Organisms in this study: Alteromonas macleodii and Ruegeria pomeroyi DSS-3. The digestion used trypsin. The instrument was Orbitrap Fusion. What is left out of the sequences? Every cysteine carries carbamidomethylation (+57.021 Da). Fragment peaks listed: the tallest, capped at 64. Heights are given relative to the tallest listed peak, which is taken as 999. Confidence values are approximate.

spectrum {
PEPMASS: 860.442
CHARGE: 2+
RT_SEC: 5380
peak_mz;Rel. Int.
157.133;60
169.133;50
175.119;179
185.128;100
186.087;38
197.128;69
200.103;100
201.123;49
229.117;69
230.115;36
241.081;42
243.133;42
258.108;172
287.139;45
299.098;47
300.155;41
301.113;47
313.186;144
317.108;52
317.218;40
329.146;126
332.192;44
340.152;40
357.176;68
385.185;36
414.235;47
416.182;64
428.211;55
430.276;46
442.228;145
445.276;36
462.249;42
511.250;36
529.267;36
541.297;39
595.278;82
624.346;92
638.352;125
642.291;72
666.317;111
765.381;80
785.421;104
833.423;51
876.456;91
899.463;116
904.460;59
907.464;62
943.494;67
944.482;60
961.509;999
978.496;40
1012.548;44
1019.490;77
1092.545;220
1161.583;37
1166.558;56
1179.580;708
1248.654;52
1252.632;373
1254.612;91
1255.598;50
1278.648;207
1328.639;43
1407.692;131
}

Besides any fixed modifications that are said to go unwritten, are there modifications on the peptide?
Negative.

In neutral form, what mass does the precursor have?
Taking the proton mass 1.00728 off the m/z and then multiplying by 2 gives 1718.869 Da.

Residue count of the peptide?
16 amino acid residues.

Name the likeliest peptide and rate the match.
1) LAQEVSMPVVAGYAER | 99%

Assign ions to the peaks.
a2: 157.133
internal PV-CO: 169.133
y1: 175.119
b2: 185.128
internal PV: 197.128
internal AQ: 200.103
internal EV-CO: 201.123
internal EV: 229.117
internal QE-CO: 230.115
internal QE: 258.108
b3: 313.186
internal AQE: 329.146
internal QEV: 357.176
a4: 414.235
internal AQEV: 428.211
b4: 442.228
b5: 541.297
y5: 595.278
y6: 666.317
y7: 765.381
y9-H2O: 943.494
y9-NH3: 944.482
y9: 961.509
y10: 1092.545
y11: 1179.580
y12: 1278.648
y13: 1407.692

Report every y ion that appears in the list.
y1, y5, y6, y7, y9, y10, y11, y12 and y13.

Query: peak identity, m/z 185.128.
You are looking at b2 at m/z 185.128, which corresponds to the first 2 residues (LA), charge 1+.

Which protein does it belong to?
Penicillin-binding protein 1A (mrca, Q5LQA6, Ruegeria pomeroyi), residues 536 to 551.

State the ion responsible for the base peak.
At m/z 961.509: y9, corresponding to the last 9 residues (PVVAGYAER), charge 1+.